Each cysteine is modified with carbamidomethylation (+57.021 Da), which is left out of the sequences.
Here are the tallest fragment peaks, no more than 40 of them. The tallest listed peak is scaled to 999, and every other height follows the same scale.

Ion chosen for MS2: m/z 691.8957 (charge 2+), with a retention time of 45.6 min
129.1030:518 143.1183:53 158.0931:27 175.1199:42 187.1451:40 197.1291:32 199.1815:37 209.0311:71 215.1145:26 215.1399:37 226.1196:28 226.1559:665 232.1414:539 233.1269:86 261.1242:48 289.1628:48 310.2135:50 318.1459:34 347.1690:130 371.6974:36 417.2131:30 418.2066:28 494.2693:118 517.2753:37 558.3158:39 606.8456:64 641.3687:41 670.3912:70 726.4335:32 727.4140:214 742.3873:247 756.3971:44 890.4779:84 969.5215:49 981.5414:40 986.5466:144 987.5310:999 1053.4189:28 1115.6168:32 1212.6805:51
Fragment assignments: 175.1199: y1 +R; 232.1414: y2 +G; 347.1690: y3 +N[+0.9840]; 670.3912: y6 +PII; 727.4140: y7 +G; 890.4779: y8 +Y; 987.5310: y9 +P; 494.2693: y9²⁺; 1115.6168: y10 +K; 558.3158: y10²⁺; 1212.6805: y11 +P; 606.8456: y11²⁺; 158.0931: y1-NH3; 215.1145: y2-NH3; 143.1183: a2; 226.1559: int. PK; 261.1242: int. PY; 318.1459: int. PYG; 641.3687: int. PYGPII
Leading candidate: GIPKPYGPIIN[+0.9840]GR (confident, 99%)
Calculated mass: 1381.7718 Da
Species: Homo sapiens
Observed mass: 1381.777 Da

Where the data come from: The sample analysed here came from Homo sapiens. Ion dissociation was performed by HCD.